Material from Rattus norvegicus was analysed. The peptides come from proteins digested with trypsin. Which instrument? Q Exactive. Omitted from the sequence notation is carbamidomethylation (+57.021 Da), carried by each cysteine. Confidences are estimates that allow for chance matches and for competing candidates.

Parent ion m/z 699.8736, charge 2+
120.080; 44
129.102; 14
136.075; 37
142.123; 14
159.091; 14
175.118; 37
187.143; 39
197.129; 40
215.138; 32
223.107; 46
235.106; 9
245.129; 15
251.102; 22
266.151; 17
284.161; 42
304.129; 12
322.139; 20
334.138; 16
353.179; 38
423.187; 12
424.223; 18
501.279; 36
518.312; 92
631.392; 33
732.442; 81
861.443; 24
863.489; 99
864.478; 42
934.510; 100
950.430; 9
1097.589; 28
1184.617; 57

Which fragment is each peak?
mz,ion
120.080,F immonium
136.075,Y immonium
175.118,y(1)
187.143,a(2)
197.129,b(2)-H2O
215.138,b(2)
223.107,SY-CO internal
235.106,YA internal
245.129,PF internal
251.102,SY internal
284.161,b(3)-H2O
304.129,SYA-H2O internal
322.139,SYA internal
423.187,TSYA internal
501.279,y(4)-NH3
518.312,y(4)
631.392,y(5)
732.442,y(6)
863.489,y(7)
934.510,y(8)
1097.589,y(9)
1184.617,y(10)

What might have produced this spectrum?
1. LTSYAMTIPFVR (prob. 0.99)

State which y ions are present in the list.
y1, y4, y5, y6, y7, y8, y9 and y10.

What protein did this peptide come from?
Trifunctional enzyme subunit alpha, mitochondrial (Hadha, Q64428), residues 268 to 279.